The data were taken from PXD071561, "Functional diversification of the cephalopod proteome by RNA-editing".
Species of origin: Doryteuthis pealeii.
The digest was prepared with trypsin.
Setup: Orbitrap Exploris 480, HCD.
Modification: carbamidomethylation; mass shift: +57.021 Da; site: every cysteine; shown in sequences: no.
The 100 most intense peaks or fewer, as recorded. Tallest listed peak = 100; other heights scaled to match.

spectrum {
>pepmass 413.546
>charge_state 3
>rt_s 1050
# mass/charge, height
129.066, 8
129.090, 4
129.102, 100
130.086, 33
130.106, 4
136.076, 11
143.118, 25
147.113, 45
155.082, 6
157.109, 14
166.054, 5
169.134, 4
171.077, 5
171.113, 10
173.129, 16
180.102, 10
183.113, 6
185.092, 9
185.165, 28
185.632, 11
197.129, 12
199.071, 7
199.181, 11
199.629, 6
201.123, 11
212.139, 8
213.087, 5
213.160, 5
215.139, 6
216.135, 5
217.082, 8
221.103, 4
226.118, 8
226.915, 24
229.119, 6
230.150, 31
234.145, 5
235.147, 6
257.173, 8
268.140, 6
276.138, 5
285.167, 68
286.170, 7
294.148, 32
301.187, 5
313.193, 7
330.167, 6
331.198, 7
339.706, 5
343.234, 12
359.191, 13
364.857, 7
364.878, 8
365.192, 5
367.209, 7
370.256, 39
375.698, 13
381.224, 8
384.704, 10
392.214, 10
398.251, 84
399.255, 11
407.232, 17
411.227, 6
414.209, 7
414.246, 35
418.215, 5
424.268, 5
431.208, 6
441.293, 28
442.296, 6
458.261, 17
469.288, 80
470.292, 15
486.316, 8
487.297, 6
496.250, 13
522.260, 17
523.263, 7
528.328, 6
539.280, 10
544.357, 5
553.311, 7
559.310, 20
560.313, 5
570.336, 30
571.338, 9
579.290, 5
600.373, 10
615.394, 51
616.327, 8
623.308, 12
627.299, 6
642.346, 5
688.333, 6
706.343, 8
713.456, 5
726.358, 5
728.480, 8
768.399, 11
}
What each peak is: y1-H2O+ 129.102, y1-NH3+ 130.086, y1-H2O+ isotope 130.106, y1+ 147.113, b3++ 199.629, y2-CH4SO+ 230.150, b4++ 235.147, a2+ 257.173, b2-NH3+ 268.140, y2-H2O+ 276.138, b2+ 285.167, b2+ isotope 286.170, y2+ 294.148, int. TDI 330.167, y3-CH4SO+ 343.234, b6++ 359.191, a3+ 370.256, b3-NH3+ 381.224, p-CH4SO+++ 392.214, b3+ 398.251, b3+ isotope 399.255, y3+ 407.232, a4+ 441.293, a4+ isotope 442.296, y4-CH4SO+ 458.261, b4+ 469.288, b4+ isotope 470.292, y4+ 522.260, y4+ isotope 523.263, y5-CH4SO+ 559.310, y5-CH4SO+ isotope 560.313, b5+ 616.327, y5+ 623.308, y6-CH4SO+ 706.343, b7-CH4SO+ 768.399
Putative peptide: RQLAM[Oxidation]TDIM[Oxidation]K
Probability correct: 99%
Also possible: -
PTMs: oxidation on M5 and oxidation on M9
Elemental formula: C50H91N15O17S2
Matched intensity: 55%
Bond coverage: 8 of 9
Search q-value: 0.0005
Protein match: Visual GTP-binding protein gamma subunit (Q6TW98)
Observed mass: 1237.616 Da